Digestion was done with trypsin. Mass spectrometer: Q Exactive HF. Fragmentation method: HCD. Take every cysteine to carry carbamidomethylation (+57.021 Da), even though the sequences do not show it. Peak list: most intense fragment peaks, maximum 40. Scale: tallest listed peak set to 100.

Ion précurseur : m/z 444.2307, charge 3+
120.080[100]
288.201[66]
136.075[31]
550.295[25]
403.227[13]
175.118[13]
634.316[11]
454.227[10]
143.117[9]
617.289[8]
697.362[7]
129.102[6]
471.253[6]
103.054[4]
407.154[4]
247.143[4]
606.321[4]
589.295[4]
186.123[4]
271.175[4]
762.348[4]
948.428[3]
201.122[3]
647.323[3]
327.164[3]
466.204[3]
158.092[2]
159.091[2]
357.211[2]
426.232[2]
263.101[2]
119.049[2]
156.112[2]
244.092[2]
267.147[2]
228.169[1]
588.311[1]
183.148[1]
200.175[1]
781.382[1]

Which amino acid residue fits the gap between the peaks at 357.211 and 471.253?
Gap 114.042: asparagine (N), residue mass 114.043.

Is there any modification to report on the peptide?
Nope.

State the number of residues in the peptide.
Residues: 10.

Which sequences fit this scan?
KVENYFFDIR, probability 0.99

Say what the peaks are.
120.080 F immonium, 288.201 y2, 136.075 Y immonium, 550.295 y4, 403.227 y3, 175.118 y1, 634.316 b5, 454.227 b4-NH3, 617.289 b5-NH3, 697.362 y5, 471.253 b4, 407.154 internal ENY, 606.321 a5, 271.175 y2-NH3, 158.092 y1-NH3, 357.211 b3, 263.101 internal FD, 244.092 internal EN, 228.169 b2, 200.175 a2, 781.382 b6